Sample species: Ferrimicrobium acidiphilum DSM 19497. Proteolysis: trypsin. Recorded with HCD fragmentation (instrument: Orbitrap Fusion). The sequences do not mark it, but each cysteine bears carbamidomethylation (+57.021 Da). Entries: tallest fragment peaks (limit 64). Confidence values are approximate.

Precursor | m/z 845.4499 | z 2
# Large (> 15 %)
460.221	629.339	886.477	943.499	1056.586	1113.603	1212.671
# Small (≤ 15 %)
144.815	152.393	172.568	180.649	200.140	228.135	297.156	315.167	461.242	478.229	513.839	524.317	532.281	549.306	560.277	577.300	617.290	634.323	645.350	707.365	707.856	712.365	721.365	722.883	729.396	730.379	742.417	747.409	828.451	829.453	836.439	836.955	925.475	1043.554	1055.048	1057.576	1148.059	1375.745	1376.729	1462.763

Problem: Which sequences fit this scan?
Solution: NLSYVGIGGSIPASAQR, 0.99

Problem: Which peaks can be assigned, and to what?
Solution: 461.242 = y4, 532.281 = y5 +A, 629.339 = y6 +P, 742.417 = y7 +I, 829.453 = y8 +S, 886.477 = y9 +G, 943.499 = y10 +G, 1056.586 = y11 +I, 1113.603 = y12 +G, 1212.671 = y13 +V, 1375.745 = y14 +Y, 1462.763 = y15 +S, 228.135 = b2 +NL, 315.167 = b3 +S, 478.229 = b4 +Y, 577.300 = b5 +V, 634.323 = b6 +G, 747.409 = b7 +I, 925.475 = y10-H2O, 722.883 = y15-H2O^2, 297.156 = b3-H2O, 460.221 = b4-H2O, 560.277 = b5-NH3, 617.290 = b6-NH3, 729.396 = b7-H2O, 730.379 = b7-NH3, 1043.554 = b11-H2O, 200.140 = a2, 549.306 = a5, 836.439 = prec-H2O^2

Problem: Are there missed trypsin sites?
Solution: None were missed.